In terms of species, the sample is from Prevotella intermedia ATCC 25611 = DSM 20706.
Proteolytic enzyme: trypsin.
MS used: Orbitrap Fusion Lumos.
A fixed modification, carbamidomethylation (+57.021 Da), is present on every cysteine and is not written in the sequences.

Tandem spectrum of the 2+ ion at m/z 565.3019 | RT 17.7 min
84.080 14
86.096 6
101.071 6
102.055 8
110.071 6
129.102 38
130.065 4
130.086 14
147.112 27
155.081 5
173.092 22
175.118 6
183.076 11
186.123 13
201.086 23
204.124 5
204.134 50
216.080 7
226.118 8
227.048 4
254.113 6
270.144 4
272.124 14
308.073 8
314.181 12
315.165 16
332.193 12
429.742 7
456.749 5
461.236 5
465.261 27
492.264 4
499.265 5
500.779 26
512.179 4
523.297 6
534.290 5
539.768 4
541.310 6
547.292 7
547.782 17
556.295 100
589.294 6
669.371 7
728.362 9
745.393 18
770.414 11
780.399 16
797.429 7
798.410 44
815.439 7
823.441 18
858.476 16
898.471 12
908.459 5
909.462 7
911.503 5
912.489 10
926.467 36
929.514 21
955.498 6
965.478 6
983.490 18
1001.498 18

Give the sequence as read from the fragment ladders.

The precursor ion (m/z 565.3019, charge 2+) has a neutral mass of 1128.589 Da.

y ions in order from the C-terminus, measured from water plus a proton (19.018):
y1 147.112: +128.094 = K
y2 204.134: +57.022 = G
y3 332.193: +128.059 = Q
y4 461.236: +129.043 = E
y5 589.294: +128.058 = Q
y6 745.393: +156.099 = R
y7 858.476: +113.083 = L/I
y8 929.514: +71.038 = A
Mass difference, last y ion to MH+: 200.08 = a gap, perhaps A + E

b series, N-terminal end first, starting from the mass of a proton (1.007):
b2 201.086: +200.079 = a gap, perhaps A + E
b3 272.124: +71.038 = A
b5 541.310: +269.186 = a gap, perhaps L/I + R
b6 669.371: +128.061 = Q
b7 798.410: +129.039 = E
b8 926.467: +128.057 = Q
b9 983.490: +57.023 = G
Delta mass, final b ion to full peptide (MH+ minus water): 128.10 = K

From these steps alone: [200.079]ALRQEQGK. Any L could be I.

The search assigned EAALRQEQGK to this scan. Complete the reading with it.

200.079: EA, 200.080 by calculation
Calculated mass 1128.589 Da; observed 1128.589 Da.

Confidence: 99%
Fragment matches: parent-H2O++ 556.295; y2+ 204.134; b7+ 798.410; y1-H2O+ 129.102; b8+ 926.467; y1+ 147.112; y8++ 465.261; y9++ 500.779; b2+ 201.086; a2+ 173.092; y8+ 929.514; y6+ 745.393; b9+ 983.490; y7+ 858.476; b7-H2O+ 780.399; y3-NH3+ 315.165; y1-NH3+ 130.086; b3+ 272.124; K-NH3 immonium 84.080; y2-H2O+ 186.123; y3-H2O+ 314.181; a8+ 898.471; y3+ 332.193; b2-H2O+ 183.076; a7+ 770.414; y8-NH3+ 912.489; y6-NH3+ 728.362; a1+ 102.055; b6+ 669.371; y7++ 429.742; L/I immonium 86.096; b9-H2O+ 965.478; b5+ 541.310; a9+ 955.498; y5+ 589.294; b3-H2O+ 254.113; Q immonium 101.071; b5-H2O+ 523.297; b8-H2O+ 908.459; y4+ 461.236; y8-H2O+ 911.503; y8-NH3++ 456.749; y9-NH3++ 492.264